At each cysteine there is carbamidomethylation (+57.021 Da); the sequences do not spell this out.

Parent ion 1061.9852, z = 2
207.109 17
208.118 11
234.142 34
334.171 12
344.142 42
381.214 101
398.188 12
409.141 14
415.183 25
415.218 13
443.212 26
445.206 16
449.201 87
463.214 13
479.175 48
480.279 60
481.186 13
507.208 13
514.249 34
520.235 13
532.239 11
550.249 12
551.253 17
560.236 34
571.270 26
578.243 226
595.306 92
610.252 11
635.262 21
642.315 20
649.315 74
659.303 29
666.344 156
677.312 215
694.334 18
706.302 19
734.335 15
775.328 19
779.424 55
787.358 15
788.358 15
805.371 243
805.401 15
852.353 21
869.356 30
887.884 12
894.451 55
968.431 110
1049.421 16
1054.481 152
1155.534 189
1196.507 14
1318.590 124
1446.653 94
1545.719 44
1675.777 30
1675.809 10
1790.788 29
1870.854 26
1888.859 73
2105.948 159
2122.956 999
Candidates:
1) YAVDEVQYTCDIADVFSK, probability 99%
Mods: only the fixed ones; Theoretical neutral mass: 2121.9565 Da; Precursor error: -0.3 ppm; Explained intensity: 83%; Backbone bonds with an ion: 15 of 17; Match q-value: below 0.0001; Observed mass: 2121.956 Da; Residues the ladder does not order: Y1-A2, S17-K18
Marked peaks:
* 207.109 = a2
* 234.142 = y2
* 334.171 = b3
* 344.142 = int. VDE
* 381.214 = y3
* 415.183 = int. AVDE
* 443.212 = int. VDEV
* 449.201 = b4
* 480.279 = y4
* 520.235 = int. EVQY
* 550.249 = a5
* 560.236 = b5-18
* 578.243 = b5
* 595.306 = y5
* 649.315 = y6-17
* 659.303 = b6-18
* 666.344 = y6
* 677.312 = b6
* 779.424 = y7
* 787.358 = b7-18
* 805.371 = b7
* 894.451 = y8
* 968.431 = b8
* 1054.481 = y9
* 1155.534 = y10
* 1318.590 = y11
* 1446.653 = y12
* 1545.719 = y13
* 1870.854 = y16-18
* 1888.859 = y16
* 2122.956 = p

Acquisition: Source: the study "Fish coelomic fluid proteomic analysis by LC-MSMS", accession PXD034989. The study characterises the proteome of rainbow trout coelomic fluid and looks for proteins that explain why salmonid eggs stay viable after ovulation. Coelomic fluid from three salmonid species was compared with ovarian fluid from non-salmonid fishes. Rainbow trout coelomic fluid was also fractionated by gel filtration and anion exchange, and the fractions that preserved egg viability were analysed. The digest was prepared with trypsin. Acquisition was done on timsTOF Pro.